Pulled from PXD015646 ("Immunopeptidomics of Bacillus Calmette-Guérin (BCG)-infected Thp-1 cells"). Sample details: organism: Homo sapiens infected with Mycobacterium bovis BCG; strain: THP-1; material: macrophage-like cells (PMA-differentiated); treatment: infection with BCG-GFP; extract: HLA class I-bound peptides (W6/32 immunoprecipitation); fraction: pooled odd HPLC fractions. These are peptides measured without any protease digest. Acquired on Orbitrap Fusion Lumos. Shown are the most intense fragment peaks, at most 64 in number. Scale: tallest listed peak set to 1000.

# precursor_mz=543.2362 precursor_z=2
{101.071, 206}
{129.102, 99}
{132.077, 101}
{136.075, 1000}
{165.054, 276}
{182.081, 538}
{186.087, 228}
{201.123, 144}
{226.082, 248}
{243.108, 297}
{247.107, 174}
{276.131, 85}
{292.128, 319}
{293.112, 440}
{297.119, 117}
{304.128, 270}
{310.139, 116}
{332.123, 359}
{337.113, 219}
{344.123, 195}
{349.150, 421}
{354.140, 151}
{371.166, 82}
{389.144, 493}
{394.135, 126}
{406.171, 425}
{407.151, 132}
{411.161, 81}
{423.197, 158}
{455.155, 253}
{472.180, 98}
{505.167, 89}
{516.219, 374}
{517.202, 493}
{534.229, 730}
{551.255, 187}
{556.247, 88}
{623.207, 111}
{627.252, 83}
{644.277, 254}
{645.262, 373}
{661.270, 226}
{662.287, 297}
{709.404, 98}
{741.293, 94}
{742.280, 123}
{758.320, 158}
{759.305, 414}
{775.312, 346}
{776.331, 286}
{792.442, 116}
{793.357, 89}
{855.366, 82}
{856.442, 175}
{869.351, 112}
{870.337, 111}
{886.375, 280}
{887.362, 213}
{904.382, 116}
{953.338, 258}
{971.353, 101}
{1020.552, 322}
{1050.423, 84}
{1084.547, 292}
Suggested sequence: QGYGQQNQY
P(correct): 99%
Other possibilities: n/a
Formula: C46H64N14O17
Mass error: +0.4 ppm
Bonds covered: 7 of 8
Observed mass: 1084.458 Da
Assignments: 182.081 -> y1, 310.139 -> y2, 186.087 -> b2, 349.150 -> b3, 406.171 -> b4, 534.229 -> b5, 662.287 -> b6, 776.331 -> b7, 904.382 -> b8, 292.128 -> y2-H2O, 293.112 -> y2-NH3, 407.151 -> y3-NH3, 332.123 -> b3-NH3, 389.144 -> b4-NH3, 516.219 -> b5-H2O, 517.202 -> b5-NH3, 644.277 -> b6-H2O, 645.262 -> b6-NH3, 758.320 -> b7-H2O, 759.305 -> b7-NH3, 886.375 -> b8-H2O, 887.362 -> b8-NH3, 101.071 -> a1, 243.108 -> internal QN, 371.166 -> internal QQN, 136.075 -> Y immonium